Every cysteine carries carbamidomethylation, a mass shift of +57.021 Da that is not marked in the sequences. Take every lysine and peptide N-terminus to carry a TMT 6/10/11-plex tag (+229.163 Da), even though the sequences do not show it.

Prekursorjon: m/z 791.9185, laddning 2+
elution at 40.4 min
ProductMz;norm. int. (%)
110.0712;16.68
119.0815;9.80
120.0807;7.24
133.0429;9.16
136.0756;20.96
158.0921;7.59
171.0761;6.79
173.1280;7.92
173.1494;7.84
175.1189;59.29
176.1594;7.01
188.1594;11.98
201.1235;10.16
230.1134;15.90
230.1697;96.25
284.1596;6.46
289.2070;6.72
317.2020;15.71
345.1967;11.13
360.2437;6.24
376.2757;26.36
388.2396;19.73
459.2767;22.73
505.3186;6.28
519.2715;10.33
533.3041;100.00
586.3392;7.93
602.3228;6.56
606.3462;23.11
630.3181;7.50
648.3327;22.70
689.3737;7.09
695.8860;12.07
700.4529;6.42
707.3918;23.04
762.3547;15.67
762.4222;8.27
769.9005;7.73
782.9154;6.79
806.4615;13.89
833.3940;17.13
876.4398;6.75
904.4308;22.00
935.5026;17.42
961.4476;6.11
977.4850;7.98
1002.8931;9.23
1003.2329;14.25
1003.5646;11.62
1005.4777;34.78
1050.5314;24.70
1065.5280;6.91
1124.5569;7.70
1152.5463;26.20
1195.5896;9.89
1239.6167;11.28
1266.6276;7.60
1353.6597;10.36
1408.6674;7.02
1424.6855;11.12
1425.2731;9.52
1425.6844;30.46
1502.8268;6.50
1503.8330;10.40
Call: SAAFTVEN[Deamidated]GSTIR
Match probability: 99%
Theoretical neutral mass: 1581.8201 Da
Precursor error: +1.5 ppm
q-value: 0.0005
Protein: Kynurenine/alpha-aminoadipate aminotransferase, mitochondrial (Aadat, Q9WVM8)
Species: Mus musculus
Precursor neutral mass: 1581.822 Da
Stretches of unproven order: G9-I12
Assignments:
* 120.0807 = Imm-F
* 158.0921 = y1-NH3
* 173.1280 = int(TV-CO)
* 175.1189 = y1
* 201.1235 = int(TV)
* 230.1697 = tag ion
* 289.2070 = a1
* 317.2020 = b1
* 360.2437 = a2
* 388.2396 = b2
* 459.2767 = b3
* 533.3041 = y5
* 606.3462 = b4
* 630.3181 = y6-H2O
* 648.3327 = y6
* 707.3918 = b5
* 782.9154 = prec-H2O^2+
* 806.4615 = b6
* 876.4398 = y8
* 935.5026 = b7
* 977.4850 = y9
* 1050.5314 = b8
* 1124.5569 = y10
* 1195.5896 = y11
* 1266.6276 = y12

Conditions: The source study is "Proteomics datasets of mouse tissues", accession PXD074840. Derived from Mus musculus. The sample was digested using trypsin. For these measurements the instrument was Orbitrap Exploris 240 and fragmentation was done by HCD.